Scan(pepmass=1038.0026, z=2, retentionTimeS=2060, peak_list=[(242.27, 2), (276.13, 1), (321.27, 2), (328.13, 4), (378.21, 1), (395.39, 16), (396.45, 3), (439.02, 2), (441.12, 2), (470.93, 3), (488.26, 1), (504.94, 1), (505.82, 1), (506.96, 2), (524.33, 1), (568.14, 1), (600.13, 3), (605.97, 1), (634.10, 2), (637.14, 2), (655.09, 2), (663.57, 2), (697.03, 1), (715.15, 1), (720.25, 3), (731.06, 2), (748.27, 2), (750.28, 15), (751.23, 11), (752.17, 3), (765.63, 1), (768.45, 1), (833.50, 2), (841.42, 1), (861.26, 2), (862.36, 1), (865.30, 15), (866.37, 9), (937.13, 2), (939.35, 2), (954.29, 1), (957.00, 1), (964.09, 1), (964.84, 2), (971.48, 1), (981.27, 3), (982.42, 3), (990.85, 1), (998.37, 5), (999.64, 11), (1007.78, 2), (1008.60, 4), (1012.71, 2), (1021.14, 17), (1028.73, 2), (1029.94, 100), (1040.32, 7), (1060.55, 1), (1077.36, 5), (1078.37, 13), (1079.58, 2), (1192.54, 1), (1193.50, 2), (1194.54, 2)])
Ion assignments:
634.10 b5
720.25 a6
750.28 y6
865.30 y7
866.37 y7 isotope
981.27 b8-17
998.37 b8
1029.94 parent-17^2
1078.37 b9-17
ID: QGYRENLHPDDLIEGYR [near certain]
Molecular formula: C90H135N27O30; Calculated monoisotopic mass: 2073.9868 Da; Share of listed intensity explained: 52%; Bonds covered: 4 of 16; From protein: Asparagine synthetase [glutamine-hydrolyzing] 2 (asnH, P42113); Protein positions: 237-253; Taxon: Bacillus subtilis; Stretches of unproven order: Q1-E5, N6-H8, P9-D10, L12-R17

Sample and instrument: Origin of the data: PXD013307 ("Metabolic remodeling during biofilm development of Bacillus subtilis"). Organism: Bacillus subtilis subsp. subtilis NCIB 3610 = ATCC 6051 = DSM 10. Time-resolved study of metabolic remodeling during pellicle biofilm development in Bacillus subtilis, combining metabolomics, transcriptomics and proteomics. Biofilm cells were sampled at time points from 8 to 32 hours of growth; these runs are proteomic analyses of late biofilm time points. Sample details: strain: NCIB 3610; material: pellicle biofilm cells; time: 28 h. Proteolytic enzyme: trypsin. Peptides were fragmented with HCD. Fragment tolerance: 0.5 m/z.